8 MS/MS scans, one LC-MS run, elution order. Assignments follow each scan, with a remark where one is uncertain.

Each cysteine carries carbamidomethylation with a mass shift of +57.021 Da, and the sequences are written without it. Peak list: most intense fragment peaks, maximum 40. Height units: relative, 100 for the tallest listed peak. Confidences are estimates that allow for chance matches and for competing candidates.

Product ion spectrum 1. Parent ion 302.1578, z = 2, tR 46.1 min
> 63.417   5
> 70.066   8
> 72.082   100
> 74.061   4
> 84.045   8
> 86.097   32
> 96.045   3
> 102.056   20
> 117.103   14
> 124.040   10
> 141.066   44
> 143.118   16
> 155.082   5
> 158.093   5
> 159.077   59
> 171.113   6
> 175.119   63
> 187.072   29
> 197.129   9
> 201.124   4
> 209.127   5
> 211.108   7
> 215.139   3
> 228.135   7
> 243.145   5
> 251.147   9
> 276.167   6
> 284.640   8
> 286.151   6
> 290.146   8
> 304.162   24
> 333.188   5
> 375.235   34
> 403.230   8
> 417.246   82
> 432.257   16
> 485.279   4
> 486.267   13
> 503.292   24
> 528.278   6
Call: not identified

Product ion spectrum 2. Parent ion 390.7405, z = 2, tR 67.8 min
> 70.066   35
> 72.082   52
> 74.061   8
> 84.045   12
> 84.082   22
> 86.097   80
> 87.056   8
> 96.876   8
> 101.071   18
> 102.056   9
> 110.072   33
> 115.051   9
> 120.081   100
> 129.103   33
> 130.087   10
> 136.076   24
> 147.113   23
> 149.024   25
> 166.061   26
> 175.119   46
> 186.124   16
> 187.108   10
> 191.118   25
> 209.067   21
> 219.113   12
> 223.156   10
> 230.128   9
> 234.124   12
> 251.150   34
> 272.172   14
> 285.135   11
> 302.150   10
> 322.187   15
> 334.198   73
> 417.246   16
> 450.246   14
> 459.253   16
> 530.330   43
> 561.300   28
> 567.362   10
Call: HIAQIAK (35%); another sequence or form (65%)
Ion assignments: 147.113 y1; 530.330 y5; 251.150 b2; 322.187 b3; 450.246 b4; 129.103 y1-H2O; 130.087 y1-NH3; 223.156 a2; 84.045 imm. Q-NH3; 84.082 imm. K-NH3; 86.097 imm. L/I; 101.071 imm. Q; 110.072 imm. H

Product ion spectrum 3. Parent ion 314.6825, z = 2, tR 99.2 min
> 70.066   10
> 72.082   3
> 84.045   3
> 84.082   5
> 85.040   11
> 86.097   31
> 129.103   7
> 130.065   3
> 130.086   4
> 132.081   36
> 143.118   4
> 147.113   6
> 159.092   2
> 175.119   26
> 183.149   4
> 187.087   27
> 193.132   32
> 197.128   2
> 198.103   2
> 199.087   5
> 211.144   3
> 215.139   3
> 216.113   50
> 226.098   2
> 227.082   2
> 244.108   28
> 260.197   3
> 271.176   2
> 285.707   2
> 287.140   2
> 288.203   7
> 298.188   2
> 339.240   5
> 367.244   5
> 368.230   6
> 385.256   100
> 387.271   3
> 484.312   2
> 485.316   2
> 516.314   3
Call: not identified

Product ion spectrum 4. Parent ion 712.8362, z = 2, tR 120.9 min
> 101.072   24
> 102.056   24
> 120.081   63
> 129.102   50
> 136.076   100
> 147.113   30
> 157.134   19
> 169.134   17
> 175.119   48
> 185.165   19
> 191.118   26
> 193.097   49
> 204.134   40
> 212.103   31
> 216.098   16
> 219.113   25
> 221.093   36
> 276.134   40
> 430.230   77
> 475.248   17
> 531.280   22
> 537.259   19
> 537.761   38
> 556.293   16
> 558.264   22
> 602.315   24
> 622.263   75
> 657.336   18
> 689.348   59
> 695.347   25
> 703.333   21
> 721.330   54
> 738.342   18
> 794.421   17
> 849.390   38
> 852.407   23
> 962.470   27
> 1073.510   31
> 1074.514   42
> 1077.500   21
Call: no confident match

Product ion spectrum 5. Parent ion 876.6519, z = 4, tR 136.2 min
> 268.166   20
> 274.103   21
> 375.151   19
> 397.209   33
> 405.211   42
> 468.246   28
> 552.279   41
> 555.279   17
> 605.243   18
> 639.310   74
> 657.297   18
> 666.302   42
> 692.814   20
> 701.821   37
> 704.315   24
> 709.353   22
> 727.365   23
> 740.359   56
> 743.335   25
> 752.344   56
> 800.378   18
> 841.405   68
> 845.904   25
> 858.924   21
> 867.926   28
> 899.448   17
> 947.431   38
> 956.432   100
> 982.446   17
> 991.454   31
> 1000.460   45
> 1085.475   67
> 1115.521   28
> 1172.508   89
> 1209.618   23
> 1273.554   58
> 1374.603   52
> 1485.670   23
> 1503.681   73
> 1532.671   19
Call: not identified

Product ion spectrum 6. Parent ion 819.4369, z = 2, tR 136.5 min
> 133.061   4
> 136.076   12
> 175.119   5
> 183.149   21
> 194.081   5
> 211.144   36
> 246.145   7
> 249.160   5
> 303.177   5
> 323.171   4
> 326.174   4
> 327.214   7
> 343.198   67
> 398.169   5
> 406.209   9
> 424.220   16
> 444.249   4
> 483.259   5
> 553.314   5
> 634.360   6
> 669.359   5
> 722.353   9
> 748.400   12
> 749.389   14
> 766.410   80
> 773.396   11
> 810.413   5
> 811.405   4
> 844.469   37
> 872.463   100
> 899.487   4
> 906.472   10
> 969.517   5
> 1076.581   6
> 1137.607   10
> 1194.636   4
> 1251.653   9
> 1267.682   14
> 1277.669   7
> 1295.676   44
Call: no confident match

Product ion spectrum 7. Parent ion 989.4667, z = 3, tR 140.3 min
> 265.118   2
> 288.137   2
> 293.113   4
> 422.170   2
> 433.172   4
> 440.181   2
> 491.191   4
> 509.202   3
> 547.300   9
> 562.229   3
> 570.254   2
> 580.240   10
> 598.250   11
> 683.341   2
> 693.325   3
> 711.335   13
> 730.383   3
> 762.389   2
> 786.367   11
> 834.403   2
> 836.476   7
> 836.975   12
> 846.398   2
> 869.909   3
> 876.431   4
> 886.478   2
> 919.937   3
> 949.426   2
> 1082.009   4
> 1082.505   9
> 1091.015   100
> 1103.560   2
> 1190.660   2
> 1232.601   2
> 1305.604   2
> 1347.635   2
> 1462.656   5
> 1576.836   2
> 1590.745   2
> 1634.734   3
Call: unknown

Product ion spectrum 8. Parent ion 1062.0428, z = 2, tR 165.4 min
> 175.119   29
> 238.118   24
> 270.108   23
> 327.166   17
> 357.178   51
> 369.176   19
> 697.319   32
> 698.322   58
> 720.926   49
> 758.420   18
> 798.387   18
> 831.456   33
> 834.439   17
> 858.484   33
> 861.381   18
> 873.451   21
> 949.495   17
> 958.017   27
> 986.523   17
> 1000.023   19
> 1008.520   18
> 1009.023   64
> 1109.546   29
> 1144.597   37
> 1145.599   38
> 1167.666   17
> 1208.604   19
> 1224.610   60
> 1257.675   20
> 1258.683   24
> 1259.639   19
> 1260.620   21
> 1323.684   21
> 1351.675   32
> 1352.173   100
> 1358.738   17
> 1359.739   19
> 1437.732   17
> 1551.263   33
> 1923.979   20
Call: LDQLTGTAVSTSPINHQLMP (90%)
Mass error: -0.9 ppm
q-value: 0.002
Ion assignments: 949.495 y8; 1224.610 y11; 1323.684 y12; 357.178 b3; 986.523 b10; 873.451 b17-H2O++

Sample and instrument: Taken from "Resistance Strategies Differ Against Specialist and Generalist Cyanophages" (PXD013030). Experimental condition: organism: Synechococcus; treatment: cyanophage infection. Cleavage enzyme: trypsin. Instrument: Q Exactive, HCD.